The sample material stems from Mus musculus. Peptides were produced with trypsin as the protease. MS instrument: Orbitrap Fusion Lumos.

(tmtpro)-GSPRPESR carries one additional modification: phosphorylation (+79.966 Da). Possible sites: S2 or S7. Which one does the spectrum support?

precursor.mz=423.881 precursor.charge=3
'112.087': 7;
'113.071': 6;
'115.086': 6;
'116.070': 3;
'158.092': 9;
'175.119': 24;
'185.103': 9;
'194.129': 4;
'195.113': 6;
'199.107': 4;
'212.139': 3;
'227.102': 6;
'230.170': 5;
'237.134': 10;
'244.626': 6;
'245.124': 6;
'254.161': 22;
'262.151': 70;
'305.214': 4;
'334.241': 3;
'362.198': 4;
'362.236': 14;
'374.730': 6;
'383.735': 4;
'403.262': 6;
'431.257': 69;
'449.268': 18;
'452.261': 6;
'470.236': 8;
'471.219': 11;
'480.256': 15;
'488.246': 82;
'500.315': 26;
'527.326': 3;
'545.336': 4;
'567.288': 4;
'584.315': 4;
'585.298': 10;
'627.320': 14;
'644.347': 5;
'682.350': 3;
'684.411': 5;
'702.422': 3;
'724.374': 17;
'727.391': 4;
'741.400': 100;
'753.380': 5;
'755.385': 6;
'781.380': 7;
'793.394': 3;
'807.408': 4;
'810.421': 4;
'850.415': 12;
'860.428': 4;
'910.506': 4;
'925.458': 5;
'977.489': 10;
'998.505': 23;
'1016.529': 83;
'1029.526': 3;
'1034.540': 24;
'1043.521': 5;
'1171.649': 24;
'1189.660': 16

The signal assigned to y2 at 262.151, y4 at 488.246 and y6 at 741.400 is compatible with S2 and not with S7. (tmtpro)-GS(ph)PRPESR, with S2 as the site.

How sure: almost certain, 99%
Ions assigned:
112.087 imm(R-NH3)
158.092 y1-NH3
175.119 y1
199.107 int. PE-CO
227.102 int. PE
244.626 y4^2+
245.124 y2-NH3
254.161 int. PR
262.151 y2
305.214 whole tag
334.241 a1
362.198 y6-H2O^2+
362.236 b1
431.257 b2-H3PO4
470.236 y4-H2O
471.219 y4-NH3
480.256 int. PRPE
488.246 y4
567.288 int. PRPES
627.320 y5-NH3
644.347 y5
684.411 b4-H3PO4
724.374 y6-NH3
741.400 y6
810.421 y7-H3PO4
910.506 b6-H3PO4